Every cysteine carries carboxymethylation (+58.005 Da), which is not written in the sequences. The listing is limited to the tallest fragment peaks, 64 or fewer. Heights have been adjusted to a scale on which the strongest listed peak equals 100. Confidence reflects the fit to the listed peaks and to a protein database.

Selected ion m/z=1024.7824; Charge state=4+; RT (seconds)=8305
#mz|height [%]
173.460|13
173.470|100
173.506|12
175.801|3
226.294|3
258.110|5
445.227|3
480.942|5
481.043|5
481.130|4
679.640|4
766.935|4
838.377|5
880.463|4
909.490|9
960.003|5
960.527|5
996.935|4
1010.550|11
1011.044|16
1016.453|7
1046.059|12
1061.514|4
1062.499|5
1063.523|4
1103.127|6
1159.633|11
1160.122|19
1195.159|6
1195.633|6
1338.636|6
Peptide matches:
  LLYECNPVAYIIEQAGGLATTGTQPVLDVKPETIHQR (prob. 60%)
  none of these (prob. 40%)
Peak labels:
1011.044,y(18)(2+) 13C
1046.059,y(19)(2+)
1010.550,y(18)(2+)
1159.633,y(22)(2+)
909.490,y(16)(2+)
1195.159,y(23)(2+)
960.003,y(17)(2+)
1061.514,b(9)
880.463,y(7)

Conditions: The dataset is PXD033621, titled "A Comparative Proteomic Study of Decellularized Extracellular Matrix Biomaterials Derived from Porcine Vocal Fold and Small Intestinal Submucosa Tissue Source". Biological source: Sus scrofa. Conditions of this sample: material: vocal fold; treatment: native (not decellularized). Peptides were generated by digestion with trypsin. Spectra were acquired on Orbitrap Fusion.